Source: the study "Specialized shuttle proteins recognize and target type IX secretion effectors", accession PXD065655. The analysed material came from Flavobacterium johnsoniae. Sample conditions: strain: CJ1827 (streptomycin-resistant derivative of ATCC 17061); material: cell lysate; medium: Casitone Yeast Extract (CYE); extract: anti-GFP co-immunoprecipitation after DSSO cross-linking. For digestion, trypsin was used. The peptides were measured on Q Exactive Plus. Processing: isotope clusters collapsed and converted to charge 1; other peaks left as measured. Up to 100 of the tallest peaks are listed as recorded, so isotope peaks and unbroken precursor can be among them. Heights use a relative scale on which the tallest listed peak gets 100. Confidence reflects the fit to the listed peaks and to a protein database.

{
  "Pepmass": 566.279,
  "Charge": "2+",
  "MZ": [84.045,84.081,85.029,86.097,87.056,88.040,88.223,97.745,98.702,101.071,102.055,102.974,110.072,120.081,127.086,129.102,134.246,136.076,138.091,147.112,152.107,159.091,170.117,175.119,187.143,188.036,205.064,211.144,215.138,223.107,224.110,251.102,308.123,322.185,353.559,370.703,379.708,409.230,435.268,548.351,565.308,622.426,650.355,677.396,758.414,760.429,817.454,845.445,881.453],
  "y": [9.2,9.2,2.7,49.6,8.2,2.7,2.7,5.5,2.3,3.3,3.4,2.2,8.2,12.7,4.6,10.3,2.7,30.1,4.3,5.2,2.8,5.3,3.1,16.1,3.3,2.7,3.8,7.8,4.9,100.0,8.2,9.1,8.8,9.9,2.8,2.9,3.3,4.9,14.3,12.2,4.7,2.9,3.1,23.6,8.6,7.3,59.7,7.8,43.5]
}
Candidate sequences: {"SYGM(ox)ELLFR": "near certain, 99%"}
Explained intensity: 74%
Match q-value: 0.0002
Measured neutral mass: 1130.543 Da
Matched peaks:
ion	m/z
immonium E-H2O	84.05
immonium L/I	86.10
immonium E	102.06
immonium F	120.08
immonium Y	136.08
y1	175.12
internal-GM(ox)	205.06
a2	223.11
a2 13C	224.11
b2	251.10
b3	308.12
y2	322.19
y3	435.27
y4	548.35
y5	677.40
y6-CH4SO	760.43
y7-CH4SO	817.45
y7	881.45